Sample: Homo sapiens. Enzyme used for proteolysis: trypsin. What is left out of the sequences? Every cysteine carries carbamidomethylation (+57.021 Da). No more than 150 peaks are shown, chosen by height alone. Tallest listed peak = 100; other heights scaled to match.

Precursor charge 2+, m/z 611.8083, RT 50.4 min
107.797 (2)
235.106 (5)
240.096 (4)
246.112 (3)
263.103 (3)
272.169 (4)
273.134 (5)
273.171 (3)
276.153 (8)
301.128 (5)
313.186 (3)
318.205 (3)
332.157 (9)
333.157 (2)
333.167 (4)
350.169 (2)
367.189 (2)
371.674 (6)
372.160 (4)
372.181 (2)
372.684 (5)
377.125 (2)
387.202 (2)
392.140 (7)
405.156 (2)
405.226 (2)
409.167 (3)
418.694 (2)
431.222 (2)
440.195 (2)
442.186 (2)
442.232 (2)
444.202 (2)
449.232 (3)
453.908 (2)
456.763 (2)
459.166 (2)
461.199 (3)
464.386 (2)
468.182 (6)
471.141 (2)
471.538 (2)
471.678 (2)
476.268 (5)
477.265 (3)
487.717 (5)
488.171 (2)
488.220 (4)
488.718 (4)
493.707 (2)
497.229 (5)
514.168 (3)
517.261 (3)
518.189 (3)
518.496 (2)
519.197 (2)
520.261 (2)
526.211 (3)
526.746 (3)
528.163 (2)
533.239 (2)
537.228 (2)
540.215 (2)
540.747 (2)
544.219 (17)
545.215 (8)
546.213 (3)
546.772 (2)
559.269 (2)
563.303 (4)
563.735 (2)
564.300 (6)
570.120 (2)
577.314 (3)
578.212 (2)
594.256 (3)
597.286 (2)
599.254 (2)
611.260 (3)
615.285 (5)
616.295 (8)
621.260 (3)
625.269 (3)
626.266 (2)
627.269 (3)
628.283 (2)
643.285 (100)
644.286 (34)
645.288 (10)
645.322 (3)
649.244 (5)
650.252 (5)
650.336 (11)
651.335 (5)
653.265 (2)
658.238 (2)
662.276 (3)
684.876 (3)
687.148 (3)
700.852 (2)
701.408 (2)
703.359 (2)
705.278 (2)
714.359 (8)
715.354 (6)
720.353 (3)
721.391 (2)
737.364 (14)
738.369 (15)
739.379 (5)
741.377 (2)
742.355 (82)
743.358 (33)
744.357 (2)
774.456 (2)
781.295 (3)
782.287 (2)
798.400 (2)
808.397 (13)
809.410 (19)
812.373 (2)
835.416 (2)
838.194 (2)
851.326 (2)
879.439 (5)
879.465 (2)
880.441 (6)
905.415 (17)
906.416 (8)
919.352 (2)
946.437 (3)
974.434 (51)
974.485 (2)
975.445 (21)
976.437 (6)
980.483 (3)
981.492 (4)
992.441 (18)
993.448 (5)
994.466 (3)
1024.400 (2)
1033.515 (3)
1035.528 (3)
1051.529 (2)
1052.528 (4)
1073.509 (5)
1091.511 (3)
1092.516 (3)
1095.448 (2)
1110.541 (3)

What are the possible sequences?
HYAGDVVYSVI (confidence 99%)

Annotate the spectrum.
- int. YA, 235.106
- a2, 273.134
- b2, 301.128
- y3, 318.205
- int. VYS, 350.169
- b7++, 371.674
- b3, 372.160
- b8-H2O++, 444.202
- b9-H2O++, 487.717
- b9-H2O++ iso1, 488.220
- b9-H2O++ iso2, 488.718
- b5-H2O, 526.211
- b5, 544.219
- a6, 615.285
- b6-H2O, 625.269
- b6, 643.285
- b6 iso1, 644.286
- b6 iso2, 645.288
- a7, 714.359
- b7, 742.355
- b7 iso1, 743.358
- b7 iso2, 744.357
- b8, 905.415
- b8 iso1, 906.416
- b9-H2O, 974.434
- b9-H2O iso1, 975.445
- b9, 992.441
- b9 iso1, 993.448
- b10-H2O, 1073.509
- b10, 1091.511
- b10 iso1, 1092.516

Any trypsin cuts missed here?
No site was missed.

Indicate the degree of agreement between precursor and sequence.
That is an error of -0.8 ppm, since the calculated m/z is 611.8088.